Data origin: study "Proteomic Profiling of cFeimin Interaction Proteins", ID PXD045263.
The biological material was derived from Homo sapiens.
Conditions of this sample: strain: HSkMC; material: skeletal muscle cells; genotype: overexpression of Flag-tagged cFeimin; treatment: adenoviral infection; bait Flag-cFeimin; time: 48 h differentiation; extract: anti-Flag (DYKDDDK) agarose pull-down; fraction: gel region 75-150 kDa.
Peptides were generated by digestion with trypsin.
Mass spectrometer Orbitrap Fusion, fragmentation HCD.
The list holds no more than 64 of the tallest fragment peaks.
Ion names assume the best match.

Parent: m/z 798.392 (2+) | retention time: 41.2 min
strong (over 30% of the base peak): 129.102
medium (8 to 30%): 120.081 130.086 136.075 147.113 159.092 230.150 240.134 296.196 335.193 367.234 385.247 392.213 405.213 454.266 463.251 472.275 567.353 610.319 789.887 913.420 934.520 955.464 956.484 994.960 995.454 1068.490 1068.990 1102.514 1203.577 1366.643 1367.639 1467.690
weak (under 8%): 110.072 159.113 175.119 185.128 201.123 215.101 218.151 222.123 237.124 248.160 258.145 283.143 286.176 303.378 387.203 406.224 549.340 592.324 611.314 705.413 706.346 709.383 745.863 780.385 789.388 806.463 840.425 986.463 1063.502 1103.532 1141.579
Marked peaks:
m/z 147.113: y1
m/z 248.160: y2
m/z 335.193: y3
m/z 406.224: y4
m/z 463.251: y5
m/z 610.319: y6
m/z 709.383: y7
m/z 840.425: y8
m/z 955.464: y9
m/z 1102.514: y10
m/z 1203.577: y11
m/z 1366.643: y12
m/z 1467.690: y13
m/z 230.150: b2
m/z 986.463: b8
m/z 129.102: y1-H2O
m/z 130.086: y1-NH3
m/z 789.388: parent-H2O 2+
m/z 789.887: parent-NH3 2+
m/z 120.081: F immonium
m/z 136.075: Y immonium
m/z 1367.639: y12 iso1
Proposed peptides:
  KTYTFDMVFGASTK (0.99)
PTMs: none
Explained intensity: 49%
Bonds covered: 13 of 13
Protein: Kinesin-like protein KIF11 (KIF11, P52732)
Residues: 64-77
Observed mass: 1594.769 Da
Order not shown by the fragments: none